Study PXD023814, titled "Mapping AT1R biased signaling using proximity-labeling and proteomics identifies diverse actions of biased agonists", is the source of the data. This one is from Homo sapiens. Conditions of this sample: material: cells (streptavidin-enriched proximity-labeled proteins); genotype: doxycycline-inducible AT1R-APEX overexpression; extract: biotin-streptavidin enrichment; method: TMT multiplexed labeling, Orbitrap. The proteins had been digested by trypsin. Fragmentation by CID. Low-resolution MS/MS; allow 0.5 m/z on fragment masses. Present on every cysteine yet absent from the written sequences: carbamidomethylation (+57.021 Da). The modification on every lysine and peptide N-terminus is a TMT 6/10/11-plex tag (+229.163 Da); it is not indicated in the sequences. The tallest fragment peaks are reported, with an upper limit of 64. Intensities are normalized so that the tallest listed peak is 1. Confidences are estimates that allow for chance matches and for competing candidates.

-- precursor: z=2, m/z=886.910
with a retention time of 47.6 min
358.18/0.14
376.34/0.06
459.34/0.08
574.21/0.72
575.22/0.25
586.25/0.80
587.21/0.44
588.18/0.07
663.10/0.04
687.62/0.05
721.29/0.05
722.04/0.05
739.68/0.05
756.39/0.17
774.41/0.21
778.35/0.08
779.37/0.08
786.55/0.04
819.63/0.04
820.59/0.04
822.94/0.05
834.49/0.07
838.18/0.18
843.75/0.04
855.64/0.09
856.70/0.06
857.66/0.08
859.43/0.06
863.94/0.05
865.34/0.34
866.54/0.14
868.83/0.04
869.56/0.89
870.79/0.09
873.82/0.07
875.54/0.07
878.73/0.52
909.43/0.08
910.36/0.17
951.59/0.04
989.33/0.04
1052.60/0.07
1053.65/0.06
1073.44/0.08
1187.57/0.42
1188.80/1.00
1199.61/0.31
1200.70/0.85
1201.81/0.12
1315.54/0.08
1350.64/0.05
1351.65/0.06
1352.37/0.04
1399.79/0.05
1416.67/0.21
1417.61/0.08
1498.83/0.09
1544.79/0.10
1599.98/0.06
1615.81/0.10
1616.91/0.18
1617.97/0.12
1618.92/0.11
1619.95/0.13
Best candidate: QTDFGMYDYFTR
ID confidence: high
Chemical formula: C78[13C]4H114N17[15N]O24S
Intensity explained: 32%
Bonds covered: 8 of 11
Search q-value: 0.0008
Neutral mass: 1771.805 Da
Order taken from the database: Y7-D8, F10-R12
Peak assignments:
358.18/0.14 <b1>
376.34/0.06 <?>
459.34/0.08 <b2>
574.21/0.72 <b3>
575.22/0.25 <b3 13C>
586.25/0.80 <y4>
587.21/0.44 <?>
588.18/0.07 <?>
663.10/0.04 <?>
687.62/0.05 <?>
721.29/0.05 <b4>
722.04/0.05 <?>
739.68/0.05 <?>
756.39/0.17 <?>
774.41/0.21 <?>
778.35/0.08 <b5>
779.37/0.08 <?>
786.55/0.04 <?>
819.63/0.04 <?>
820.59/0.04 <?>
822.94/0.05 <?>
834.49/0.07 <?>
838.18/0.18 <?>
843.75/0.04 <?>
855.64/0.09 <?>
856.70/0.06 <?>
857.66/0.08 <?>
859.43/0.06 <?>
863.94/0.05 <?>
865.34/0.34 <?>
866.54/0.14 <?>
868.83/0.04 <?>
869.56/0.89 <?>
870.79/0.09 <?>
873.82/0.07 <?>
875.54/0.07 <?>
878.73/0.52 <precursor-NH3²⁺>
909.43/0.08 <b6>
910.36/0.17 <?>
951.59/0.04 <?>
989.33/0.04 <?>
1052.60/0.07 <y8>
1053.65/0.06 <?>
1073.44/0.08 <?>
1187.57/0.42 <b8>
1188.80/1.00 <?>
1199.61/0.31 <y9>
1200.70/0.85 <?>
1201.81/0.12 <?>
1315.54/0.08 <?>
1350.64/0.05 <b9>
1351.65/0.06 <?>
1352.37/0.04 <?>
1399.79/0.05 <?>
1416.67/0.21 <?>
1417.61/0.08 <?>
1498.83/0.09 <?>
1544.79/0.10 <?>
1599.98/0.06 <?>
1615.81/0.10 <?>
1616.91/0.18 <?>
1617.97/0.12 <?>
1618.92/0.11 <?>
1619.95/0.13 <?>